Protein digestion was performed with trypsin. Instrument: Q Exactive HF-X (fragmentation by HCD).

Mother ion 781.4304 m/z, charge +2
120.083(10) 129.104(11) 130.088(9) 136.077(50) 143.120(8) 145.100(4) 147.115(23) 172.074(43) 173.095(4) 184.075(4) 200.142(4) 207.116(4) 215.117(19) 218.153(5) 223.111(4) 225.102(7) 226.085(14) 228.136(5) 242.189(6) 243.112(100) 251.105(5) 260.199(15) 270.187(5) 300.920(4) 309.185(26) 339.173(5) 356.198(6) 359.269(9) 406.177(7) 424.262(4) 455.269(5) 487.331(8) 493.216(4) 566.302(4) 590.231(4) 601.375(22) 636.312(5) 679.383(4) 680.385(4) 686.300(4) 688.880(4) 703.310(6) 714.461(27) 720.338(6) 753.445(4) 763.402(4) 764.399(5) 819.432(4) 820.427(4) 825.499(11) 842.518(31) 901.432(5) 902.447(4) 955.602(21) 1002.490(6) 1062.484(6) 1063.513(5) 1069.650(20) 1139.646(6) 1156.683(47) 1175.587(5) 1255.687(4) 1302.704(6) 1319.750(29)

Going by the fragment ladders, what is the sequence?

The precursor appears at m/z 781.4304 with charge 2+; its neutral mass is 1560.846 Da.

Series: y; read from: C-terminus; start: water plus a proton (19.018):
y1 147.115: +128.097 = K
y2 260.199: +113.084 = L/I
y3 359.269: +99.070 = V
y4 487.331: +128.062 = Q
y5 601.375: +114.044 = N
y6 714.461: +113.086 = L/I
y7 842.518: +128.057 = Q
y8 955.602: +113.084 = L/I
y9 1069.650: +114.048 = N
y10 1156.683: +87.033 = S
y11 1319.750: +163.067 = Y
Between the last y ion and the whole peptide (MH+): 242.10 = a gap, perhaps N + Q

b ions in order from the N-terminus, measured from a proton (1.007):
b2 172.074: +171.067 = a gap, perhaps G + N
b3 243.112: +71.038 = A
b4 406.177: +163.065 = Y
b5 493.216: +87.039 = S
b7 720.338: +227.122 = a gap, perhaps A + R, or L/I + N, or Q + V

Sequence with mass gaps: (171.067 Da)AYSNLQLNQVLK. L = Leu or Ile.

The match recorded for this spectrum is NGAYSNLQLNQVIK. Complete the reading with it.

NG weighs 171.064, for the gap of 171.067.
Calculated mass 1560.826 Da; observed 1560.846 Da.

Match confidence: 0.99
Fragment annotation:
243.112	b3+
136.077	imm Y
1156.683	y10+
172.074	b2+
842.518	y7+
1319.750	y11+
714.461	y6+
147.115	y1+
601.375	y5+
955.602	y8+
1069.650	y9+
215.117	a3+
260.199	y2+
226.085	b3-NH3+
129.104	y1-H2O+
825.499	y7-NH3+
130.088	y1-NH3+
359.269	y3+
487.331	y4+
406.177	b4+
225.102	b3-H2O+
703.310	b7-NH3+
720.338	b7+
356.198	int NLQ
242.189	y2-H2O+
1139.646	y10-NH3+
251.105	int YS
228.136	int NL
455.269	int LNQV
200.142	int NL-CO
493.216	b5+
590.231	b6-NH3+
223.111	int YS-CO